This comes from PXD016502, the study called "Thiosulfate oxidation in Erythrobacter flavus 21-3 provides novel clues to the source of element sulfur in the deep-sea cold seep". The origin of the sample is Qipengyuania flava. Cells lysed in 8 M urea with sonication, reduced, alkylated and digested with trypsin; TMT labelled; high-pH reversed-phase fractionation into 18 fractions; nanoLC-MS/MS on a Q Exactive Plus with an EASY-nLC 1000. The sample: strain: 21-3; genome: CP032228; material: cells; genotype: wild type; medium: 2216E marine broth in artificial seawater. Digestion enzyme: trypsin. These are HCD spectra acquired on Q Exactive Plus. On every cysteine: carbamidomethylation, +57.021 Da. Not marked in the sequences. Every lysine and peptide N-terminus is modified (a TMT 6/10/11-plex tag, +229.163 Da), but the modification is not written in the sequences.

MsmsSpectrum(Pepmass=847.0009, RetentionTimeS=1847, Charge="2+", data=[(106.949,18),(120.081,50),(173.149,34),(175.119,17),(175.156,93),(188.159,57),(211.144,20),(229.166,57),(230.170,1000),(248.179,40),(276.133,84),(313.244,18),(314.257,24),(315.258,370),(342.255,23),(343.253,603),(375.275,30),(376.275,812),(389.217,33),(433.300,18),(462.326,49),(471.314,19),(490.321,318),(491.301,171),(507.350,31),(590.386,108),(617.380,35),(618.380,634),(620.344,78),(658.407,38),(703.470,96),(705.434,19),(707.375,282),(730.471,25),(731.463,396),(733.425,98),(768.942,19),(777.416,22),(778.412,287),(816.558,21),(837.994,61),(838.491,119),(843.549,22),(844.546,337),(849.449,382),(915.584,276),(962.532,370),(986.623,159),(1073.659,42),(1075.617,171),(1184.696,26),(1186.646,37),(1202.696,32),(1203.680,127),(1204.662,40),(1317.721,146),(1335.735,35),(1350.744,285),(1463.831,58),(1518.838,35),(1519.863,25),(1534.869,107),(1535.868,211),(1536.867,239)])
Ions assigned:
- immonium F, 120.081
- cleaved tag, 230.170
- internal FQ, 276.133
- a(1), 315.258
- b(1), 343.253
- y(1), 376.275
- internal FQI, 389.217
- a(2), 462.326
- b(2), 490.321
- y(2), 491.301
- a(3), 590.386
- b(3), 618.380
- y(3), 620.344
- a(4), 703.470
- y(4), 707.375
- b(4), 731.463
- y(5), 778.412
- a(5), 816.558
- prec-H2O++, 837.994
- prec-NH3++, 838.491
- b(5), 844.546
- y(6), 849.449
- b(6), 915.584
- y(7), 962.532
- b(7), 986.623
- b(8), 1073.659
- y(8), 1075.617
- y(9)-NH3, 1186.646
- b(9), 1202.696
- y(9), 1203.680
- b(10), 1317.721
- y(10), 1350.744
Match: IFQILAASEDK
ID confidence: 99%
Modifications: only the fixed ones; Calculated mass: 1691.9864 Da; Protein: enoyl-CoA hydratase (D0Y83_05970, A0A3T1CGH2)